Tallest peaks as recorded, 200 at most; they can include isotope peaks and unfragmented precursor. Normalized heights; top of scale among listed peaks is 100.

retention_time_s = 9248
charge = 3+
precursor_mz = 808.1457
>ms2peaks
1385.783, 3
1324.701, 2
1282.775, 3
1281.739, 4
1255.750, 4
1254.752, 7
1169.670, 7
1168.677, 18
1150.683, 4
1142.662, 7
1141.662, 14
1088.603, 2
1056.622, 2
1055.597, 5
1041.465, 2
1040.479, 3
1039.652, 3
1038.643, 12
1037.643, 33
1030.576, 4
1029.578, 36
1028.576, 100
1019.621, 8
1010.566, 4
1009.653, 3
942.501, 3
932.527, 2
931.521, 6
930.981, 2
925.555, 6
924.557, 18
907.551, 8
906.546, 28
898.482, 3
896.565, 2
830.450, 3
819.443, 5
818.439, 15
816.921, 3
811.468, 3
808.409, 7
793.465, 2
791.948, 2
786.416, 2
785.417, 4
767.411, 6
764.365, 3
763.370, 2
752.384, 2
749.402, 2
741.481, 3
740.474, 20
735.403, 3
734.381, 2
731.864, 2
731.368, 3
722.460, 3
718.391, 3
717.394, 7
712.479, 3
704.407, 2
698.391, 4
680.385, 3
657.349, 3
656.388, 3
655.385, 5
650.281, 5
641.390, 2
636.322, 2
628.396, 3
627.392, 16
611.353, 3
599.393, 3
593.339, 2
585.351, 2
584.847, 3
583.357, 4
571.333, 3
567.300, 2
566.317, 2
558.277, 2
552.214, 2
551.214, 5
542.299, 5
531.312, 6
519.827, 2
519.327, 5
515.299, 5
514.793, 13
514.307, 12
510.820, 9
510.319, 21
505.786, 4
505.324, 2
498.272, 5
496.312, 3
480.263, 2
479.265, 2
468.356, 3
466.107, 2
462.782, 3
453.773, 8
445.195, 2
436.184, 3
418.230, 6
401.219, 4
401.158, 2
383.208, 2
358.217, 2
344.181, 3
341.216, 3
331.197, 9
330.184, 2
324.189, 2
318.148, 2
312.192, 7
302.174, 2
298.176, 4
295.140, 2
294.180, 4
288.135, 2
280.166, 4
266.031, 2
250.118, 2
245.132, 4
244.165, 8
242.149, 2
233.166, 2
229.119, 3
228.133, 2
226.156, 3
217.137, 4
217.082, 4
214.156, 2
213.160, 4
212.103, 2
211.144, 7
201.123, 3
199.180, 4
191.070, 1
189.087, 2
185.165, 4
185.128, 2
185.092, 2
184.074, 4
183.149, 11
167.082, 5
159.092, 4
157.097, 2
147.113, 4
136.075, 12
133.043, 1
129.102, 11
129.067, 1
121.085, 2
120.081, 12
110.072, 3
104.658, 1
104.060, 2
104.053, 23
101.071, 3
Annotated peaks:
| m/z | ion |
|---|---|
| 147.113 | y1 +K |
| 244.165 | y2 +P |
| 331.197 | y3 +S |
| 418.230 | y4 +S |
| 531.312 | y5 +L |
| 717.394 | y6 +W |
| 818.439 | y7 +T |
| 931.521 | y8 +L |
| 1028.576 | y9 +P |
| 514.793 | y9 2+ |
| 1141.662 | y10 +L |
| 571.333 | y10 2+ |
| 1254.752 | y11 +L |
| 1385.783 | y12 +M |
| 401.219 | b3 +(+27.99)-MLK |
| 514.307 | b4 +I |
| 627.392 | b5 +I |
| 740.474 | b6 +L |
| 924.557 | b8 +PS |
| 462.782 | b8 2+ |
| 1037.643 | b9 +L |
| 519.327 | b9 2+ |
| 1168.677 | b10 +M |
| 584.847 | b10 2+ |
| 641.390 | b11 2+ +L |
| 129.102 | y1-H2O |
| 226.156 | y2-H2O |
| 157.097 | y3-H2O 2+ |
| 1010.566 | y9-H2O |
| 505.786 | y9-H2O 2+ |
| 383.208 | b3-H2O |
| 722.460 | b6-H2O |
| 906.546 | b8-H2O |
| 453.773 | b8-H2O 2+ |
| 1019.621 | b9-H2O |
| 510.319 | b9-H2O 2+ |
| 1150.683 | b10-H2O |
| 245.132 | a2 |
| 599.393 | a5 |
| 712.479 | a6 |
| 896.565 | a8 |
| 1009.653 | a9 |
| 167.082 | internal PS-H2O |
| 183.149 | internal LP-CO |
| 185.092 | internal PS |
| 201.123 | internal SL |
| 211.144 | internal LP |
| 280.166 | internal LPS-H2O |
| 288.135 | internal TW |
| 294.180 | internal PLT-H2O |
| 298.176 | internal LPS |
| 312.192 | internal PLT |
| 358.217 | internal LML |
| 468.356 | internal LKII |
| 498.272 | internal PLTW |
| 542.299 | internal PSLML |
| 611.353 | internal PLTWL |
| 655.385 | internal PSLMLL |
| 698.391 | internal PLTWLS |
| 104.053 | immonium M |
| 159.092 | immonium W |
| 510.820 | b9-H2O 2+ isotope |
| 515.299 | y9 2+ isotope |
| 519.827 | b9 2+ isotope |
| 585.351 | b10 2+ isotope |
| 628.396 | b5 isotope |
| 656.388 | internal PSLMLL isotope |
| 718.391 | y6 isotope |
| 741.481 | b6 isotope |
| 819.443 | y7 isotope |
| 907.551 | b8-H2O isotope |
| 925.555 | b8 isotope |
| 932.527 | y8 isotope |
| 1029.578 | y9 isotope |
| 1030.576 | y9 2nd isotope |
| 1038.643 | b9 isotope |
| 1039.652 | b9 2nd isotope |
| 1142.662 | y10 isotope |
| 1255.750 | y11 isotope |
Interpretation: (+27.99)-MLKIILPSLMLLPLTWLSSPK
Match confidence: 85%
Close rivals: another sequence or form, 15%
Mods: formylation on the N-terminus | Formula: C116H196N24O27S2 | Theoretical neutral mass: 2421.4143 Da | Mass error: +0.4 ppm | Share of listed intensity explained: 74% | Measured neutral mass: 2421.415 Da | Order taken from the database: M1-K3, P7-S8

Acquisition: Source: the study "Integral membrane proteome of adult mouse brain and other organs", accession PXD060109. Source species: Mus musculus. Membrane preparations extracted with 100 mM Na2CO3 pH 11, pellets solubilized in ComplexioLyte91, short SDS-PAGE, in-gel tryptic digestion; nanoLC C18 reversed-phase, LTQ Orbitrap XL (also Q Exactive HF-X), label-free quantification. Conditions of this sample: genotype: wild type; material: heart; extract: integral membrane fraction (carbonate-extracted); time: adult. Proteins were cut into peptides with trypsin.